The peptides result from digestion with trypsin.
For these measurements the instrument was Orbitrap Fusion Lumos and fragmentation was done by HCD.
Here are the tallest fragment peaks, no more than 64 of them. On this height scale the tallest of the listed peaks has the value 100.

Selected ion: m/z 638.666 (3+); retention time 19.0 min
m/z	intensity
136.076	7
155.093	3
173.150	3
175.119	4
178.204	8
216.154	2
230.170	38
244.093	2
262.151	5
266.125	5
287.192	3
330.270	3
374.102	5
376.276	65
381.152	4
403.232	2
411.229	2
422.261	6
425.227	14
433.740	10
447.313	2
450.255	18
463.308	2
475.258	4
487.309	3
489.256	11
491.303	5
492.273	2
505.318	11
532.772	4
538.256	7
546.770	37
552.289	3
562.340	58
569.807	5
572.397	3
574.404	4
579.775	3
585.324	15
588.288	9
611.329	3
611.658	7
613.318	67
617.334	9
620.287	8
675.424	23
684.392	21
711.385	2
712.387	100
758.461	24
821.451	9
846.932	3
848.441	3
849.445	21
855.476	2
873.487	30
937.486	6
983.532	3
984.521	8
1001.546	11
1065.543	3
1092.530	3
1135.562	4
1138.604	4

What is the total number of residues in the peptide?
The peptide is 12 residues long.

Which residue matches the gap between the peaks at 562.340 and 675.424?
Gap of 113.084 observed, consistent with residue mass 113.084 for leucine or isoleucine (L/I).

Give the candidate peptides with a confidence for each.
[TMT6plex]-GYYVHQDM[Oxidation]LGEK[TMT6plex] (99%)

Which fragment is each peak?
  712.387 b4
  613.318 b3
  376.276 y1
  562.340 y3
  230.170 tag ion
  546.770 b7^2
  873.487 y6-CH4SO
  758.461 y5-CH4SO
  675.424 y4
  684.392 a4
  849.445 b5
  450.255 b2
  585.324 a3
  425.227 b5^2
  505.318 y2
  489.256 b6^2
  1001.546 y7-CH4SO
  821.451 a5
  617.334 parent-CH4SO^3
  620.287 b8^2
  136.076 Y immonium
  538.256 b7-NH3^2
  422.261 a2
  937.486 y6
  266.125 internal HQ
  381.152 internal HQD
  1138.604 y8-CH4SO
  1092.530 b7
  487.309 y2-H2O
  287.192 b1
  1065.543 y7
  244.093 internal QD

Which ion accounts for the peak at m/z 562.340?
The ion y3 accounts for m/z 562.340: the last 3 residues (GEK), charge 1+.

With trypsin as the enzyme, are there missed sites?
Zero.

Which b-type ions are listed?
b1, b2, b3, b4, b5, b6, b7 and b8.